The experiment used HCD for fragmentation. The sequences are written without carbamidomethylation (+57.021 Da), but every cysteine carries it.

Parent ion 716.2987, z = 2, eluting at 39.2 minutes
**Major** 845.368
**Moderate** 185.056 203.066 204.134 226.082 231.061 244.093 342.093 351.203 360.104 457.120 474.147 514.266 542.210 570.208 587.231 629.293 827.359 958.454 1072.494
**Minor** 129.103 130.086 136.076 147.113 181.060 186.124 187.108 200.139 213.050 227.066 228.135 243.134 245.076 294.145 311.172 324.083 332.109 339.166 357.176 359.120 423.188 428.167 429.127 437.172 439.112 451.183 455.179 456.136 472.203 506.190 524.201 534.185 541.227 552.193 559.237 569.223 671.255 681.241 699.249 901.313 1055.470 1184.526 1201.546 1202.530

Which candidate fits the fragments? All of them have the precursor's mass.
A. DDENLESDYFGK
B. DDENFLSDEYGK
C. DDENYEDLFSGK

A (DDENLESDYFGK).

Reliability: 0.99
Identified fragments:
ion	m/z
y1-H2O	129.10
y1-NH3	130.09
immonium Y	136.08
y1	147.11
y2-H2O	186.12
y2-NH3	187.11
int. NL-CO	200.14
a2	203.07
y2	204.13
b2-H2O	213.05
int. EN-H2O	226.08
int. DE-H2O	227.07
int. NL	228.14
b2	231.06
int. LE	243.13
int. EN	244.09
int. DE	245.08
a3	332.11
int. ENL-H2O	339.17
b3-H2O	342.09
y3	351.20
int. ENL	357.18
int. DEN	359.12
b3	360.10
y7^2+	423.19
b4-H2O	456.14
b4-NH3	457.12
int. DENL	472.20
b4	474.15
y4	514.27
a5	559.24
b5-H2O	569.22
b5-NH3	570.21
b5	587.23
y5	629.29
b6-NH3	699.25
y7-H2O	827.36
y7	845.37
b8-NH3	901.31
y8	958.45
y9-NH3	1055.47
y9	1072.49
y10	1201.55